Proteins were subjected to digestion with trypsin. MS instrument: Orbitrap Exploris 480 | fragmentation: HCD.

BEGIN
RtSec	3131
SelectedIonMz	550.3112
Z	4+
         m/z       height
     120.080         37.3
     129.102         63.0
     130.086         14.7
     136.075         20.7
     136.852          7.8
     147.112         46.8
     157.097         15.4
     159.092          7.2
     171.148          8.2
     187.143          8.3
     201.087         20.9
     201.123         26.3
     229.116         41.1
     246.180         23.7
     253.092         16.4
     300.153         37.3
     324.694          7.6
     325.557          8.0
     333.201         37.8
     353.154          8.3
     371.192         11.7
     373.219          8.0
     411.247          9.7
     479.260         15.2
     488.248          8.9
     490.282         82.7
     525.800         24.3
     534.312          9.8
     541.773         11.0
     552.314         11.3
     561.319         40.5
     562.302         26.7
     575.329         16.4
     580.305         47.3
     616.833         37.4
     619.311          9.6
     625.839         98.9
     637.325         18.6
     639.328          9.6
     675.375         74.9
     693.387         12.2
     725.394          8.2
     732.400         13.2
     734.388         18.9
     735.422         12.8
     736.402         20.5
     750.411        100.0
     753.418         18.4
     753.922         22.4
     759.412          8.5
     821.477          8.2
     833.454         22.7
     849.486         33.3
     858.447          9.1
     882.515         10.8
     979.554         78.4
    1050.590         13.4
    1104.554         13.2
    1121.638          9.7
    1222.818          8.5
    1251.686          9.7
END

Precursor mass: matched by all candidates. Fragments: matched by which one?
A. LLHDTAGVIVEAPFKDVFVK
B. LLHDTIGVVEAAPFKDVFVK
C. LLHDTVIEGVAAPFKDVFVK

B = LLHDTIGVVEAAPFKDVFVK. The number of matched b and y ions is 10 for A, 17 for B and 12 for C.

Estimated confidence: very high, 99%
Assignments: 120.080 [Imm-F], 129.102 [y1-H2O], 130.086 [y1-NH3], 147.112 [y1], 157.097 [int(GV)], 201.087 [int(EA)], 201.123 [int(VE-CO)], 229.116 [int(VE)], 246.180 [y2], 253.092 [int(HD)], 300.153 [int(VEA)], 371.192 [int(VEAA)], 373.219 [int(PFK)], 479.260 [b4], 488.248 [int(PFKD)], 490.282 [y8²⁺], 525.800 [y9²⁺], 552.314 [y10-H2O²⁺], 561.319 [y10²⁺], 580.305 [b5], 616.833 [y11-H2O²⁺], 625.839 [y11²⁺], 675.375 [y12²⁺], 693.387 [b6], 732.400 [b14²⁺], 734.388 [int(PFKDVF)], 750.411 [b7], 753.418 [y14²⁺], 753.922 [y14²⁺+i], 849.486 [b8], 979.554 [y8], 1050.590 [y9], 1121.638 [y10]